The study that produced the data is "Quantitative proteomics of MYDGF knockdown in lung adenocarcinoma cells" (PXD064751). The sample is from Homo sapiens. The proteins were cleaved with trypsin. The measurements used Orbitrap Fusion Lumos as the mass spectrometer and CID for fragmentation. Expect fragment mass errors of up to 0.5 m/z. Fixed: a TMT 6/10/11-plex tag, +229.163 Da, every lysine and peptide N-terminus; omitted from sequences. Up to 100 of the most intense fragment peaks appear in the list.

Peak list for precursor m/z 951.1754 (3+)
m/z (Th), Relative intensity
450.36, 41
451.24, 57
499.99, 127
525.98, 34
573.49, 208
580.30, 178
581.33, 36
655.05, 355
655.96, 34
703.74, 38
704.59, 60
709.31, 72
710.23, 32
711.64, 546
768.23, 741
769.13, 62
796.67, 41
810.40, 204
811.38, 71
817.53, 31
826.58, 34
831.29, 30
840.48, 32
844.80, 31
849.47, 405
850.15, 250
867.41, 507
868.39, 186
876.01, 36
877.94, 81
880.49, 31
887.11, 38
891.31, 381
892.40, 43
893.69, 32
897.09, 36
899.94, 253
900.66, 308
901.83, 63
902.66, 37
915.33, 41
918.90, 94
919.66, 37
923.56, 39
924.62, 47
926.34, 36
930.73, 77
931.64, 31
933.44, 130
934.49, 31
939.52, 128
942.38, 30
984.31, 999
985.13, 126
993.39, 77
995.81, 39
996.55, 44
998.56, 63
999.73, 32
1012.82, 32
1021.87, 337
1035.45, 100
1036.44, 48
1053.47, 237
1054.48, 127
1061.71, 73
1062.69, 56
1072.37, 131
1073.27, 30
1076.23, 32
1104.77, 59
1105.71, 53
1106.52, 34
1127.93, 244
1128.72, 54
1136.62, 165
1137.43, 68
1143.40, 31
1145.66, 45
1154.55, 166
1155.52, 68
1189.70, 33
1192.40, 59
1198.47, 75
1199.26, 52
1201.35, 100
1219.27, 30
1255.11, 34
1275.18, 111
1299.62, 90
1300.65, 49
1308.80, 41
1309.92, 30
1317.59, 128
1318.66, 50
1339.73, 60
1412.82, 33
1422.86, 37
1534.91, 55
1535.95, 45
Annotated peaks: 451.24 y3; 580.30 y4; 709.31 y5; 810.40 y6; 867.41 y7; 1053.47 y8; 1154.55 y9; 1317.59 y10; 998.56 b7; 499.99 b7++; 1145.66 b8; 573.49 b8++; 1308.80 b9; 655.05 b9++; 711.64 b10++; 1534.91 b11; 768.23 b11++; 849.47 b12++; 899.94 b13++; 1021.87 b15++; 1072.37 b16++; 1201.35 b18++; 1035.45 y8-H2O; 1299.62 y10-H2O; 891.31 b13-H2O++; 984.31 b14-H2O++; 1127.93 b17-H2O++; 918.90 y14-NH3++ or y14-H2O++; 1136.62 b17++ or y9-H2O; 581.33 y4 isotope; 710.23 y5 isotope; 811.38 y6 isotope; 868.39 y7 isotope; 999.73 b7 isotope; 1054.48 y8 isotope; 1155.52 y9 isotope; 1300.65 y10-H2O isotope; 1309.92 b9 isotope; 1318.66 y10 isotope; 1535.95 b11 isotope
Ranking:
  VVPQFVVFYLIYTWGTEEFER | very strong
Molecular formula: C137[13C]4H200N27[15N]O35
Monoisotopic mass: 2850.4835 Da
Error: +7.3 ppm
Share of listed intensity explained: 69%
Bond coverage: 12 of 20
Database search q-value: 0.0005
Organism: Homo sapiens
Measured neutral mass: 2850.504 Da